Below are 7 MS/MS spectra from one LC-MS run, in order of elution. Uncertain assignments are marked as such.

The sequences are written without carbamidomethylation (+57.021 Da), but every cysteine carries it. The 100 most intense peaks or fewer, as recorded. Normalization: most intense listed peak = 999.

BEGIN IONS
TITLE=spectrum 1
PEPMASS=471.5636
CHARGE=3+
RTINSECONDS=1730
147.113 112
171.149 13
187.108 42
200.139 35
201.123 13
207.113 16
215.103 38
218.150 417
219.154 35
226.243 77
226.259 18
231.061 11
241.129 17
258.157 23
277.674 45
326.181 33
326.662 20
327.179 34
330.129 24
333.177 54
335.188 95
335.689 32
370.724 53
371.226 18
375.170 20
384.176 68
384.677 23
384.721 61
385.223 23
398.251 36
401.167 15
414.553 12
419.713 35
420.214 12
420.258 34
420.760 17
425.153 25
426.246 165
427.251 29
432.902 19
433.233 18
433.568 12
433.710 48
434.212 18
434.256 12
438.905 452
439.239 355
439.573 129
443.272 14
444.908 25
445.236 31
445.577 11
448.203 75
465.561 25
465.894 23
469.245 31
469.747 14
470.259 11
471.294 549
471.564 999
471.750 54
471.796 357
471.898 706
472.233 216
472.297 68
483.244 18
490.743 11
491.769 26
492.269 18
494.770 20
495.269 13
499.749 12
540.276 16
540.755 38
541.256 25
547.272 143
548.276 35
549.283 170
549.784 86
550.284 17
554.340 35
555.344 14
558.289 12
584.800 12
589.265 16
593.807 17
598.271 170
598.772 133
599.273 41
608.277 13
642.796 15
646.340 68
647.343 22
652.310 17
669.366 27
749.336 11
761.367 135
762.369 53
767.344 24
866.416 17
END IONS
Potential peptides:
- TRS[Phospho]VKDVVDDAK (confidence 0.99)
Theoretical neutral mass: 1411.6708 Da; Precursor mass error: -1.3 ppm; Share of listed intensity explained: 78%
Explained peaks:
147.113: y1
218.150: y2
333.177: y3
448.203: y4
547.272: y5
646.340: y6
761.367: y7
445.236: y8(2+)
494.770: y9(2+)
258.157: b2
425.153: b3
326.662: b5(2+)
767.344: b6
384.176: b6(2+)
866.416: b7
433.710: b7(2+)
483.244: b8(2+)
540.755: b9(2+)
598.271: b10(2+)
200.139: y2-18
201.123: y2-17
241.129: b2-17
327.179: b3-98
426.246: b4-98
554.340: b5-98
277.674: b5-98(2+)
669.366: b6-98
749.336: b6-18
335.188: b6-98(2+)
375.170: b6-18(2+)
384.721: b7-98(2+)
434.256: b8-98(2+)
491.769: b9-98(2+)
549.283: b10-98(2+)
589.265: b10-18(2+)
584.800: b11-98(2+)
438.905: parent-98(3+)
465.561: parent-18(3+)
471.564: parent(3+)
187.108: internal-DV-28
215.103: internal-DV
231.061: internal-DD
330.129: internal-VDD
401.167: internal-VDDA
219.154: y2 13C
335.689: b6-98(2+) 13C
384.677: b6(2+) 13C
385.223: b7-98(2+) 13C
427.251: b4-98 13C
434.212: b7(2+) 13C
439.239: parent-98(3+) 13C
439.573: parent-98(3+) 13C2
465.894: parent-18(3+) 13C
471.898: parent(3+) 13C
472.233: parent(3+) 13C2
492.269: b9-98(2+) 13C
495.269: y9(2+) 13C
541.256: b9(2+) 13C
548.276: y5 13C
549.784: b10-98(2+) 13C
550.284: b10-98(2+) 13C2
555.344: b5-98 13C
598.772: b10(2+) 13C
599.273: b10(2+) 13C2
647.343: y6 13C
762.369: y7 13C

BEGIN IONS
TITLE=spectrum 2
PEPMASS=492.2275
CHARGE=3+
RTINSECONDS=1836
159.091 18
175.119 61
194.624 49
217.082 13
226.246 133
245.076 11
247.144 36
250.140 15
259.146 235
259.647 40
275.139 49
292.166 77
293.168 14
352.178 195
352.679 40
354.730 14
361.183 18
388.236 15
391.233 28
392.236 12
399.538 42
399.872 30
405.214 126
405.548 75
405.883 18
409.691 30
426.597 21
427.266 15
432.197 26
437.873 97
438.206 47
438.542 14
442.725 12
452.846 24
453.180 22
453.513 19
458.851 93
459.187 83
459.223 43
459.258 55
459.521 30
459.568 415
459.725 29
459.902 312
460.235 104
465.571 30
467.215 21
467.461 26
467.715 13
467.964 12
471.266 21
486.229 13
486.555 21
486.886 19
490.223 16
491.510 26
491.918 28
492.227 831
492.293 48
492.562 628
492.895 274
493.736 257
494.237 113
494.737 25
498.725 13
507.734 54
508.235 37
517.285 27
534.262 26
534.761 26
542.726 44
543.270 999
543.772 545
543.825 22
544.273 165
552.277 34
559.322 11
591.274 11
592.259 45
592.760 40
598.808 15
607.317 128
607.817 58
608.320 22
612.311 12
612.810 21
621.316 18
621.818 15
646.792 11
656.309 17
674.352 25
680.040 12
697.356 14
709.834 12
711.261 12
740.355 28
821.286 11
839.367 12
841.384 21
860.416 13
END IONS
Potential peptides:
- YKVS[Phospho]VDADEGRR (confidence 0.99)
Theoretical neutral mass: 1473.6613 Da; Precursor mass error: -0.4 ppm; Share of listed intensity explained: 76%
Explained peaks:
175.119: y1
388.236: y3
194.624: y3(2+)
517.285: y4
259.146: y4(2+)
352.178: y6(2+)
409.691: y7(2+)
459.223: y8(2+)
542.726: y9(2+)
592.259: y10(2+)
656.309: y11(2+)
437.873: y11(3+)
292.166: b2
391.233: b3
250.140: y4-18(2+)
543.270: y10-98(2+)
607.317: y11-98(2+)
275.139: b2-17
559.322: b5-98
674.352: b6-98
860.416: b8-98
459.568: parent-98(3+)
486.229: parent-18(3+)
486.555: parent-17(3+)
492.227: parent(3+)
217.082: internal-DE-28
245.076: internal-DE
494.237: internal-KVS[Phospho]V
259.647: y4(2+) 13C
293.168: b2 13C
352.679: y6(2+) 13C
392.236: b3 13C
438.206: y11(3+) 13C
438.542: y11(3+) 13C2
459.902: parent-98(3+) 13C
460.235: parent-98(3+) 13C2
486.886: parent-17(3+) 13C
492.562: parent(3+) 13C
492.895: parent(3+) 13C2
543.772: y10-98(2+) 13C
544.273: y10-98(2+) 13C2
592.760: y10(2+) 13C
607.817: y11-98(2+) 13C
608.320: y11-98(2+) 13C2

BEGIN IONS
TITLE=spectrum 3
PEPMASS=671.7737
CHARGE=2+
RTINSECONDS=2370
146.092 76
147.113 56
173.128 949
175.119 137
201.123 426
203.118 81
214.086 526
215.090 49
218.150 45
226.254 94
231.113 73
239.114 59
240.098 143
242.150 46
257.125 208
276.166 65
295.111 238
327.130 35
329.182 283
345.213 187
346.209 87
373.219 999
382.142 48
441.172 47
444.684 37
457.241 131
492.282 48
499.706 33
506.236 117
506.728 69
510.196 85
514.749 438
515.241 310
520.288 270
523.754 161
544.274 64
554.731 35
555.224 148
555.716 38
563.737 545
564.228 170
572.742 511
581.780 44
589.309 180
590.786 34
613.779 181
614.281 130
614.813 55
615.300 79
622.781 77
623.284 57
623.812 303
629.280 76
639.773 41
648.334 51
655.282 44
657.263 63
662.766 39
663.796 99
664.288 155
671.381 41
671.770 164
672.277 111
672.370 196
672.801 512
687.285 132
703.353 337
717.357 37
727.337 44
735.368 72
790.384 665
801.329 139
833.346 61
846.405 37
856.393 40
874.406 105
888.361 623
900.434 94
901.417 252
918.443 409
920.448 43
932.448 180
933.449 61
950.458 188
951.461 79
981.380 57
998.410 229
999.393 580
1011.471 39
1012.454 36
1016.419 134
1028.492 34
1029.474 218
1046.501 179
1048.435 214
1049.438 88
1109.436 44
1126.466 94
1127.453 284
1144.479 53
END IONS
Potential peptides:
- FM[Oxidation]SQS[Phospho]SSFPTK (confidence 0.45)
- FM[Oxidation]SQSS[Phospho]SFPTK (confidence 0.35)
- FM[Oxidation]SQSSS[Phospho]FPTK (confidence 0.10)
Explained peaks, assuming the first:
147.113: y1
345.213: y3
492.282: y4
833.346: y7
1048.435: y9
295.111: b2
382.142: b3
510.196: b4
648.334: y6-18
735.368: y7-98
950.458: y9-98
231.113: b2-64
622.781: parent-98(2+)
639.773: parent-64(2+)
662.766: parent-18(2+)
671.770: parent(2+)
623.284: parent-98(2+) 13C
672.277: parent(2+) 13C
951.461: y9-98 13C
1049.438: y9 13C

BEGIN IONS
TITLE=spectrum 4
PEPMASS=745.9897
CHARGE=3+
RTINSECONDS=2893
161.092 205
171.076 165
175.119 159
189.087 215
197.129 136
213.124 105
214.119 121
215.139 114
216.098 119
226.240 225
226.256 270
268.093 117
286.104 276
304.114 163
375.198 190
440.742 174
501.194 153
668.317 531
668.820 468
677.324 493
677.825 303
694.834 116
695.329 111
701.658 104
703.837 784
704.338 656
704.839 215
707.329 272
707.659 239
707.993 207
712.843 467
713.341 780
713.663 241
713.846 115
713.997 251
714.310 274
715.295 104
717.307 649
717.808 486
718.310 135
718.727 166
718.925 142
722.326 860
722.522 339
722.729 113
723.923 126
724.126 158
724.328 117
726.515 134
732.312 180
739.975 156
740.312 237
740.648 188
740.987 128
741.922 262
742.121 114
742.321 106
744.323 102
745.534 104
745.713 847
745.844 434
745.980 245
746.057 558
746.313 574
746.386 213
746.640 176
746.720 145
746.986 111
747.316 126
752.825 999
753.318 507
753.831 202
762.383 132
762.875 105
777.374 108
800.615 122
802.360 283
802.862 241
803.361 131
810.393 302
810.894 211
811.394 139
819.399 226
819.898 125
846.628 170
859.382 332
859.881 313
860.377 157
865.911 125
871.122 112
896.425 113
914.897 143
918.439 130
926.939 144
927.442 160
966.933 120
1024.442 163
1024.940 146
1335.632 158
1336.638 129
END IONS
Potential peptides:
- STDSQNVAPVQDHSLS[Phospho]DAER (confidence 0.85)
- STDSQNVAPVQDHS[Phospho]LSDAER (confidence 0.10)
Theoretical neutral mass: 2234.9441 Da; Precursor mass error: +1.4 ppm; Share of listed intensity explained: 45%
Explained peaks, assuming the first:
175.119: y1
375.198: y3
717.307: y12(2+)
752.825: y13(2+)
802.360: y14(2+)
859.382: y15(2+)
966.933: y17(2+)
1024.442: y18(2+)
189.087: b2
304.114: b3
732.312: b7
896.425: y8-98
1335.632: y12-98
668.317: y12-98(2+)
703.837: y13-98(2+)
810.393: y15-98(2+)
914.897: y16-17(2+)
171.076: b2-18
286.104: b3-18
501.194: b5-18
714.310: b7-18
715.295: b7-17
161.092: a2
740.312: parent-17(3+)
197.129: internal-PV
214.119: internal-NV
216.098: internal-SQ
668.820: y12-98(2+) 13C
704.338: y13-98(2+) 13C
704.839: y13-98(2+) 13C2
717.808: y12(2+) 13C
718.310: y12(2+) 13C2
740.648: parent-17(3+) 13C
740.987: parent-17(3+) 13C2
802.862: y14(2+) 13C
803.361: y14(2+) 13C2
810.894: y15-98(2+) 13C
811.394: y15-98(2+) 13C2
859.881: y15(2+) 13C
860.377: y15(2+) 13C2
1024.940: y18(2+) 13C
1336.638: y12-98 13C

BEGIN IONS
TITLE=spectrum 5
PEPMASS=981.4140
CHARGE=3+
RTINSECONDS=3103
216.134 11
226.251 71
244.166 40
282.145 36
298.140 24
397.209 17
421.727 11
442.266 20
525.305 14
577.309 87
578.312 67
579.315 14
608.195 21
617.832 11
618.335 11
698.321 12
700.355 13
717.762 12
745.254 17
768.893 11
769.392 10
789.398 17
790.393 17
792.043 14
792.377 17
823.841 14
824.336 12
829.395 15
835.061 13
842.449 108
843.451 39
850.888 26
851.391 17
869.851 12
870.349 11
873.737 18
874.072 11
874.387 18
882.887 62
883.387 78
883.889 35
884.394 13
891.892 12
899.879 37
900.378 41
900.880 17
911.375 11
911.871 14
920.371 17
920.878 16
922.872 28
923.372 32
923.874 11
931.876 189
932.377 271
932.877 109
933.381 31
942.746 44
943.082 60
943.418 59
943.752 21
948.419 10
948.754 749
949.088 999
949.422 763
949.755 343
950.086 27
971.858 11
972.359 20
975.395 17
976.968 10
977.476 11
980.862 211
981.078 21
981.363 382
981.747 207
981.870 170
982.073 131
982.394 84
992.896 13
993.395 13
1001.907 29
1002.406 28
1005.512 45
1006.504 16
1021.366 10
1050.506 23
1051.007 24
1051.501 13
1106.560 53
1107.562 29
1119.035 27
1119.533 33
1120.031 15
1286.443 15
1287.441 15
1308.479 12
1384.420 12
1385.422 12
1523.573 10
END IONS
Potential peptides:
- [Acetyl]-S[Phospho]DDEHHFEASESGASKTYPQSAGNIR (confidence 0.90)
Theoretical neutral mass: 2941.2152 Da; Precursor mass error: +1.7 ppm; Share of listed intensity explained: 53%
Explained peaks:
842.449: y8
421.727: y8(2+)
1005.512: y9
1106.560: y10
617.832: y11(2+)
768.893: y15(2+)
976.968: y19(2+)
1050.506: y20(2+)
1119.035: y21(2+)
835.061: y23(3+)
608.195: b5-98
745.254: b6-98
1021.366: b8-98
1308.479: b11-98
1523.573: b14-98
869.851: b16-98(2+)
920.371: b17-98(2+)
1001.907: b18-98(2+)
948.754: parent-98(3+)
216.134: internal-SK
618.335: y11(2+) 13C
769.392: y15(2+) 13C
843.451: y8 13C
870.349: b16-98(2+) 13C
920.878: b17-98(2+) 13C
949.088: parent-98(3+) 13C
949.422: parent-98(3+) 13C2
949.755: parent-98(3+) 13C3
977.476: y19(2+) 13C
1002.406: b18-98(2+) 13C
1051.007: y20(2+) 13C
1051.501: y20(2+) 13C2
1107.562: y10 13C
1119.533: y21(2+) 13C
1120.031: y21(2+) 13C2

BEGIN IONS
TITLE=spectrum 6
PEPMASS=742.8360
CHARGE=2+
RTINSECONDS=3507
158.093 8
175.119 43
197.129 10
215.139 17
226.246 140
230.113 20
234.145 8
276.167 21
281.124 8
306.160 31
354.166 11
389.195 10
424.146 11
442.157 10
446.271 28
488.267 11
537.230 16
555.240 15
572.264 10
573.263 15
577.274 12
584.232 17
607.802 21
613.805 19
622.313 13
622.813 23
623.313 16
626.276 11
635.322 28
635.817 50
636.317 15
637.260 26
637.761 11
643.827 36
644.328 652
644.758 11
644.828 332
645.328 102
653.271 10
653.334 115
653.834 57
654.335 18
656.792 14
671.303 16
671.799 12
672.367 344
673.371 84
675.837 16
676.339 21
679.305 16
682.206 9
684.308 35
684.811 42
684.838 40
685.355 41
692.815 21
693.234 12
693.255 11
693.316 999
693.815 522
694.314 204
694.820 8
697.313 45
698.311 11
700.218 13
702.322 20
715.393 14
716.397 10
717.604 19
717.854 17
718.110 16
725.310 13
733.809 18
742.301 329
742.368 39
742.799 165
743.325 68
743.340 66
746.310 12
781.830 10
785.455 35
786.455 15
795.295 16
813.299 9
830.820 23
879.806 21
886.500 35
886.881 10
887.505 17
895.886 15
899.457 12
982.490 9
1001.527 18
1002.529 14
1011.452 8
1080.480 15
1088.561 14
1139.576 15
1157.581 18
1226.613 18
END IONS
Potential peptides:
- AASS[Phospho]SDTLPEGLTR (confidence 0.90)
Theoretical neutral mass: 1483.6556 Da; Precursor mass error: +1.3 ppm; Share of listed intensity explained: 14%
Explained peaks:
175.119: y1
276.167: y2
446.271: y4
672.367: y6
785.455: y7
886.500: y8
1001.527: y9
1088.561: y10
230.113: b3
700.218: b7
813.299: b8
158.093: y1-17
1157.581: y11-98
622.813: y12-98(2+)
682.206: b7-18
795.295: b8-18
623.313: y12-98(2+) 13C
673.371: y6 13C
786.455: y7 13C
887.505: y8 13C
1002.529: y9 13C

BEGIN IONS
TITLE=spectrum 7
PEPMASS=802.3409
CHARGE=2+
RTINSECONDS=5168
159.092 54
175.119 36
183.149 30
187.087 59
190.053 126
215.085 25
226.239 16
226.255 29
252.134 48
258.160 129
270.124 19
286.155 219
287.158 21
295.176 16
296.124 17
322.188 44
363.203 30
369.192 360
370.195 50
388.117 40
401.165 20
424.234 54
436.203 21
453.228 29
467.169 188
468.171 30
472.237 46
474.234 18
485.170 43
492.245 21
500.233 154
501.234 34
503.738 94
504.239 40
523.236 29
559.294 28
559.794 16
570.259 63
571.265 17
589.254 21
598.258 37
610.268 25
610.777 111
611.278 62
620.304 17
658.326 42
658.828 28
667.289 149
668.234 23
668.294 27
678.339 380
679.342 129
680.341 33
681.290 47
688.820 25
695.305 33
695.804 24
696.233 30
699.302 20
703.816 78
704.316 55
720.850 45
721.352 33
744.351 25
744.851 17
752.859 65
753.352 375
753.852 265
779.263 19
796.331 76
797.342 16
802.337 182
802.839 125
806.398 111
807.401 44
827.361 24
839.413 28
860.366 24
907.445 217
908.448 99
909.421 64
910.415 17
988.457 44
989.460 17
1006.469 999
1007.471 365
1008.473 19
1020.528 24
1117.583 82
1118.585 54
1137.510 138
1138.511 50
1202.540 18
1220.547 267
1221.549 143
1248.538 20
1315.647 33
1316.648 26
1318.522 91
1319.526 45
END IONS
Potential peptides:
- VWT[Phospho]MPLEGSSSSDK (confidence 0.99)
Theoretical neutral mass: 1602.6637 Da; Precursor mass error: +2.2 ppm; Share of listed intensity explained: 65%
Explained peaks:
436.203: y4
523.236: y5
610.268: y6
667.289: y7
796.331: y8
909.421: y9
1006.469: y10
503.738: y10(2+)
1137.510: y11
1318.522: y12
286.155: b2
467.169: b3
988.457: y10-18
1220.547: y12-98
610.777: y12-98(2+)
703.816: y13-98(2+)
369.192: b3-98
500.233: b4-98
839.413: b7-98
258.160: a2
753.352: parent-98(2+)
802.337: parent(2+)
159.092: W immonium
287.158: b2 13C
370.195: b3-98 13C
468.171: b3 13C
501.234: b4-98 13C
504.239: y10(2+) 13C
611.278: y12-98(2+) 13C
668.294: y7 13C
704.316: y13-98(2+) 13C
753.852: parent-98(2+) 13C
802.839: parent(2+) 13C
989.460: y10-18 13C
1007.471: y10 13C
1008.473: y10 13C2
1138.511: y11 13C
1221.549: y12-98 13C
1319.526: y12 13C

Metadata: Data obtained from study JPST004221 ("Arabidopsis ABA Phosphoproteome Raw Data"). Sample source (organism): Arabidopsis thaliana. Conditions of this sample: strain: Col-0; genotype: wild type; material: root; treatment: abscisic acid (ABA); dose: 50 µM; time: 0 min; extract: phosphopeptide enrichment (HAMMOC). Enzyme: trypsin. Spectra from Q Exactive, fragmentation method HCD.